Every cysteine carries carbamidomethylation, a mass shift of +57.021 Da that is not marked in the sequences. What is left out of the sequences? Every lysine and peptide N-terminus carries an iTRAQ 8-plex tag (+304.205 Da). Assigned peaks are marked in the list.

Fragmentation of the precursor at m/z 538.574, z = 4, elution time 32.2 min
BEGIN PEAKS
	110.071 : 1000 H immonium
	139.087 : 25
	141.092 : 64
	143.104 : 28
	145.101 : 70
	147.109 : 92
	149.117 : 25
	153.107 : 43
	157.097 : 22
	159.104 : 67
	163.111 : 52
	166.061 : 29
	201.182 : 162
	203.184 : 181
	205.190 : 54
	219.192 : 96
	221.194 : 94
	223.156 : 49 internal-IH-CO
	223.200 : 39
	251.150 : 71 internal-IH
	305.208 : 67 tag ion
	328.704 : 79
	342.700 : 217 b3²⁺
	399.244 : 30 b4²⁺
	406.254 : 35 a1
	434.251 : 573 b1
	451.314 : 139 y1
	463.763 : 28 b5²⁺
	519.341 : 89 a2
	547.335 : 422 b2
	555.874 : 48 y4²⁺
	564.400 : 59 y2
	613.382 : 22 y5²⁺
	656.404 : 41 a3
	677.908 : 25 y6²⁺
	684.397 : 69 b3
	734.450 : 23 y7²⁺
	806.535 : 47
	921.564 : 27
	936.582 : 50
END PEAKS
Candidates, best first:
- EIHLEN[+0.9840]NKLK | fairly confident
Mods: deamidation on N6; Formula: C75[13C]21H163N24[15N]3O27; Intensity explained: 69%; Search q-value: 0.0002; Measured neutral mass: 2150.267 Da; Residues the ladder does not order: N7-K8

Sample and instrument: The sample under study is from Capra hircus. Proteolysis was carried out with trypsin. The instrument in this experiment was Q Exactive HF.